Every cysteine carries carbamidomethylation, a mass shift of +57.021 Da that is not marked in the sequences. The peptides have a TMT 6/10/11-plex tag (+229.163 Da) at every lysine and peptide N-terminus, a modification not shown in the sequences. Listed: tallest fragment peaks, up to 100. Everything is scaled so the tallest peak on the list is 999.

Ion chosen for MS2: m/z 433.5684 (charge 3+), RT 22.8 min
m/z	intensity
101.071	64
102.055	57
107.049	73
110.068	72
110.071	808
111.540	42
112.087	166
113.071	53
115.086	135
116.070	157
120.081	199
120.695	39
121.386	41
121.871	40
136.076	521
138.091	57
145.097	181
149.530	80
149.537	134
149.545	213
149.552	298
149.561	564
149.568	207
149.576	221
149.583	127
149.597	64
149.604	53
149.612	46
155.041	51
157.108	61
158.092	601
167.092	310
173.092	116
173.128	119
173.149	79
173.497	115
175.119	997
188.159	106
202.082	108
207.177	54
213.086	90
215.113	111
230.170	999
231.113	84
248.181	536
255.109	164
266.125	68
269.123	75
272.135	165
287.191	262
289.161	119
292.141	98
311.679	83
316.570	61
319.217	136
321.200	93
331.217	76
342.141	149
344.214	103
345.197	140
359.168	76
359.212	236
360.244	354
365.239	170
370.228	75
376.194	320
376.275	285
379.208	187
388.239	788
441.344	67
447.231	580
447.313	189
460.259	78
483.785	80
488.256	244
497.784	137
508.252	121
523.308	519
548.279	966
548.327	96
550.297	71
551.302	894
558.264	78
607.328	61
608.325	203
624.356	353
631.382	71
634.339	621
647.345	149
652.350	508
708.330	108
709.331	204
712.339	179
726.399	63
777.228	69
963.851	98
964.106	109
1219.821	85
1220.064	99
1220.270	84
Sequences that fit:
#1 GTYTVTASNR (very strong)
Precursor mass error: +0.3 ppm
Bonds covered: 9 of 9
Measured neutral mass: 1297.683 Da
Order not fixed by the main ion series: none
Annotated peaks: 112.087 -> immonium R-NH3, 136.076 -> immonium Y, 145.097 -> TA-CO internal, 157.108 -> y1-H2O, 158.092 -> y1-NH3, 173.092 -> TA internal, 175.119 -> y1, 202.082 -> SN internal, 215.113 -> y4-H2O^2, 230.170 -> whole tag, 272.135 -> y2-NH3, 287.191 -> b1, 289.161 -> y2, 359.168 -> y3-NH3, 360.244 -> a2, 370.228 -> b2-H2O, 376.194 -> y3, 388.239 -> b2, 447.231 -> y4, 523.308 -> a3, 548.279 -> y5, 551.302 -> b3, 624.356 -> a4, 634.339 -> b4-H2O, 647.345 -> y6, 652.350 -> b4

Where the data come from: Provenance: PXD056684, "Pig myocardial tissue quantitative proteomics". The analysed material came from Sus scrofa domesticus. Sample details: strain: Large White; material: myocardial tissue. Enzyme: trypsin. MS/MS on Orbitrap Fusion, fragmentation by HCD.